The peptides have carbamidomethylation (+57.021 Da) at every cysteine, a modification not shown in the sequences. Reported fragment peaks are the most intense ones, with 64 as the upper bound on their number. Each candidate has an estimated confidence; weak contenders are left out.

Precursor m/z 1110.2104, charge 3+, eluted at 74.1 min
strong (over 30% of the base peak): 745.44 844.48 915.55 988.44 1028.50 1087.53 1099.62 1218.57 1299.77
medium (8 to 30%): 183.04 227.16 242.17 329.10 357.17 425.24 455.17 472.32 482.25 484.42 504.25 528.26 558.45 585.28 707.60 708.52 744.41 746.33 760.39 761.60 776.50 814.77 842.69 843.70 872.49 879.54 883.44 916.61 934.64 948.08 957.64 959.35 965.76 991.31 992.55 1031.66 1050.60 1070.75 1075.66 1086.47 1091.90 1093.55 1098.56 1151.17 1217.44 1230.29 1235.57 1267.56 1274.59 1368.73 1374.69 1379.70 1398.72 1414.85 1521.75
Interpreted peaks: [(329.10, "y3 +GSR(+10)"), (745.44, "y7"), (844.48, "y8 +V"), (915.55, "y9 +A"), (1028.50, "y10 +L"), (1099.62, "y11 +A"), (1299.77, "y13 +EA"), (1398.72, "y14 +V"), (934.64, "y18(2+)"), (482.25, "b4"), (760.39, "b6 +DY"), (988.44, "b8 +EV"), (1235.57, "b10 +SC"), (1151.17, "b20(2+)"), (872.49, "b7-NH3"), (1218.57, "b10-NH3"), (746.33, "y7 iso1"), (916.61, "y9 iso1")]
Peptide call: SLR(+10)DDYEVSCPELDQLVEAALAVPGVYGSR(+10), probability 0.90
Mods: a heavy SILAC label on R3 and a heavy SILAC label on R30
Elemental formula: C131[13C]12H226N30[15N]8O50S
Theoretical neutral mass: 3327.6196 Da
Mass error: -3.1 ppm
Explained intensity: 42%
Cleavages seen: 13 of 29
Observed mass: 3327.609 Da

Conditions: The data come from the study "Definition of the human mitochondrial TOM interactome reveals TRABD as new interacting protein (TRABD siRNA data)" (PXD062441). Source organism: Homo sapiens. Conditions of this sample: strain: HEK293 Flp-In T-REx; material: whole cell lysate; medium: SILAC DMEM high glucose with 10% dialyzed FBS; time: 72 h after siRNA transfection; silac mix: TRABD siRNA versus non-targeting siRNA. Proteins were proteolysed with trypsin. Fragmentation was carried out by HCD, with Orbitrap Ascend as the instrument. Fragment masses are of low resolution, good to about 0.5 m/z.